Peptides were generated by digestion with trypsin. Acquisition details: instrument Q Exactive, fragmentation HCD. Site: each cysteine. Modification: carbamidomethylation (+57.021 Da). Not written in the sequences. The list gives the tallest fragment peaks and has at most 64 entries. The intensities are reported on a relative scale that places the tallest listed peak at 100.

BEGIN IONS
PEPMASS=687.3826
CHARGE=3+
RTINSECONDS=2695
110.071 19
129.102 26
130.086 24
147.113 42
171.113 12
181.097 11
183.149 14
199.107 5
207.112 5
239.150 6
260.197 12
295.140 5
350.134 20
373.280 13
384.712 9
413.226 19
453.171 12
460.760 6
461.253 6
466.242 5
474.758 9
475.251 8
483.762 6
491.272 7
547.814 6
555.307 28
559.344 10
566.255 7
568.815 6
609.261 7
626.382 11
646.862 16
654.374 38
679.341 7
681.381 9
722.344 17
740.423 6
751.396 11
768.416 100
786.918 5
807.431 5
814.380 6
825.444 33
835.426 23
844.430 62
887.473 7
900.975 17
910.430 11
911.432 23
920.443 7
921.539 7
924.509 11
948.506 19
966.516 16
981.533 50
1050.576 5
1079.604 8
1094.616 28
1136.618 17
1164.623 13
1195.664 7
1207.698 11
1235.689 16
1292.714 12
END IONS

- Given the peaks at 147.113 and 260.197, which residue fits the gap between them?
  The two peaks differ by 113.084; this matches leucine or isoleucine (L/I), residue mass 113.084.

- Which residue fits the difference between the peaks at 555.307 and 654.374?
  Observed 99.067, residue mass 99.068, matched to valine (V).

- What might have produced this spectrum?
  VRAPMVNPTLGVHEADLLK (confidence 99%)

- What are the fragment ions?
  imm. H	110.071
y1-H2O	129.102
y1-NH3	130.086
y1	147.113
LG internal	171.113
PT-H2O internal	181.097
PT internal	199.107
b2-NH3	239.150
y2	260.197
y3	373.280
b7²⁺	384.712
y7²⁺	413.226
HEAD internal	453.171
b9-H2O²⁺	474.758
b9-NH3²⁺	475.251
b9²⁺	483.762
y9²⁺	491.272
y10²⁺	547.814
b5	555.307
y5	559.344
b11²⁺	568.815
a6	626.382
y12²⁺	646.862
b6	654.374
parent-H2O³⁺	681.381
a7	740.423
b14²⁺	751.396
b7	768.416
b15²⁺	786.918
y7-H2O	807.431
y7	825.444
b16-H2O²⁺	835.426
b16²⁺	844.430
b17²⁺	900.975
y8	924.509
b9-H2O	948.506
b9	966.516
y9	981.533
b10	1079.604
y10	1094.616
b11	1136.618
y11	1195.664
a12	1207.698
b12	1235.689
y12	1292.714

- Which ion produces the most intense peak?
  The ion at m/z 768.416 is b7, corresponding to the first 7 residues (VRAPMVN), charge 1+.

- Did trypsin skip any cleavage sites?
  1 altogether: after R2.

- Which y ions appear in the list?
  y1, y2, y3, y5, y7, y8, y9, y10, y11 and y12.